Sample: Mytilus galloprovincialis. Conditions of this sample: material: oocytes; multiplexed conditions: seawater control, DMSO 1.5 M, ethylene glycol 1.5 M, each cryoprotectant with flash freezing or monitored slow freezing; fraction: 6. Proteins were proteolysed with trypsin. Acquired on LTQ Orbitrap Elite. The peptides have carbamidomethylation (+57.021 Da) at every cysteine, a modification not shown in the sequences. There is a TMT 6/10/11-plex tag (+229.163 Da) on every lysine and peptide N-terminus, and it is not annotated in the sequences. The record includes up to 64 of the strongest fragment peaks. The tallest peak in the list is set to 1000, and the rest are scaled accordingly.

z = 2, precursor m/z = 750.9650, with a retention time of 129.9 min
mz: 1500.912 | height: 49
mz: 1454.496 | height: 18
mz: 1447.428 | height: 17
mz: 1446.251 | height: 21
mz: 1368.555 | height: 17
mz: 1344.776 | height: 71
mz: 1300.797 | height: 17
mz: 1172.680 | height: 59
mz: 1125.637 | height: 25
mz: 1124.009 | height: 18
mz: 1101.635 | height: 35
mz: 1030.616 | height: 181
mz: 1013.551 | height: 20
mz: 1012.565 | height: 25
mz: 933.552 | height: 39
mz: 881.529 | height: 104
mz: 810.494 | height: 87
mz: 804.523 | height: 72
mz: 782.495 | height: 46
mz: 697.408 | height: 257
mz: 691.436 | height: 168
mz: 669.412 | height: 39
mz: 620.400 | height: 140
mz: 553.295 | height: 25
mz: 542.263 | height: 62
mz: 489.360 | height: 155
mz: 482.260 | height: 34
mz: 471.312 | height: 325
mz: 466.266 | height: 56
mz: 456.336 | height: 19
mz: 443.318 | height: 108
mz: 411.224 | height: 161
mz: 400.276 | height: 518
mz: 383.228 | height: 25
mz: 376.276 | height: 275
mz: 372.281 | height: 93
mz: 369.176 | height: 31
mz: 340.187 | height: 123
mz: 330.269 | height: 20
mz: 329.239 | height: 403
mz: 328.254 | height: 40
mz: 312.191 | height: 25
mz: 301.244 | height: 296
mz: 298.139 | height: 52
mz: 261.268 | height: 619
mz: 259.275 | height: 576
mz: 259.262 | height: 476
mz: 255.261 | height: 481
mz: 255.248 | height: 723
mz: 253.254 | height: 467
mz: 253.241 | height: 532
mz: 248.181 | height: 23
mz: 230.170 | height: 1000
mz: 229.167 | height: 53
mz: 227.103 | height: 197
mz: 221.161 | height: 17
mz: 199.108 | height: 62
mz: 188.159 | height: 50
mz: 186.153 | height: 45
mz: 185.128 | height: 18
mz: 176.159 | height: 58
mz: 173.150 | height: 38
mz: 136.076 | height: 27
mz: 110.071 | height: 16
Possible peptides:
1. VAAPEIAMIK	near certain, 99%
Monoisotopic mass: 1499.9151 Da; Precursor error: +0.2 ppm; Matched intensity: 49%; Precursor neutral mass: 1499.915 Da; Stretches of unproven order: P4-E5
Fragment annotation: 230.17 [cleaved tag] | 298.14 [int APE] | 301.24 [a1] | 329.24 [b1] | 340.19 [int PEI] | 369.18 [int AAPE] | 372.28 [a2] | 376.28 [y1] | 400.28 [b2] | 411.22 [int APEI] | 443.32 [a3] | 471.31 [b3] | 489.36 [y2] | 542.26 [int PEIAM] | 620.40 [y3] | 669.41 [a5] | 691.44 [y4] | 697.41 [b5] | 782.50 [a6] | 804.52 [y5] | 810.49 [b6] | 881.53 [b7] | 1012.57 [b8] | 1030.62 [y7] | 1172.68 [y9] | 1500.91 [precursor]